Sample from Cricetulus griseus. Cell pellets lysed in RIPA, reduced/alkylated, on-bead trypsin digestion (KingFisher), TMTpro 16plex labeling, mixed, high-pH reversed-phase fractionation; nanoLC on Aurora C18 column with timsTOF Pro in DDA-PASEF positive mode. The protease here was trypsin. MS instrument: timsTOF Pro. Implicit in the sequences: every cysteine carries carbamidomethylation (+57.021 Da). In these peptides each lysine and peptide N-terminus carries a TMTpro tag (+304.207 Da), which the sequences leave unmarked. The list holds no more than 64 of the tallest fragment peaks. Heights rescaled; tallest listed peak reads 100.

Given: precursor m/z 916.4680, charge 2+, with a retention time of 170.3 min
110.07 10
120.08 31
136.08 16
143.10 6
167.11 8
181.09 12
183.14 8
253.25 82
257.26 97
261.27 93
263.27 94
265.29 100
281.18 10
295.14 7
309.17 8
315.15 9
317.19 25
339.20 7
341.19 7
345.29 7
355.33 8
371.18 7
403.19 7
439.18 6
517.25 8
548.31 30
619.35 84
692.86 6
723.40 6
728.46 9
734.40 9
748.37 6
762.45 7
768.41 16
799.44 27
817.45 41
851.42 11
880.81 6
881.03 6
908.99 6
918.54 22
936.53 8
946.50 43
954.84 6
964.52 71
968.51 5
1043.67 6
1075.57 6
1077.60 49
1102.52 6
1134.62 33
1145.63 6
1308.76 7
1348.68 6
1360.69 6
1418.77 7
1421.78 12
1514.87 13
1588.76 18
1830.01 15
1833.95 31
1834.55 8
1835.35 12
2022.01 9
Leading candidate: GWAPTFIGYSMQGL
Match confidence: 0.99
Mods: only the fixed ones
Calculated monoisotopic mass: 1830.9299 Da
Error: -4.6 ppm
Neutral mass: 1830.921 Da
Termini: one end was not made by the enzyme
Labelled peaks: 120.08 -> immonium F | 136.08 -> immonium Y | 548.31 -> b2 | 619.35 -> b3 | 799.44 -> b5-H2O | 817.45 -> b5 | 946.50 -> b6-H2O | 964.52 -> b6 | 1077.60 -> b7 | 1134.62 -> b8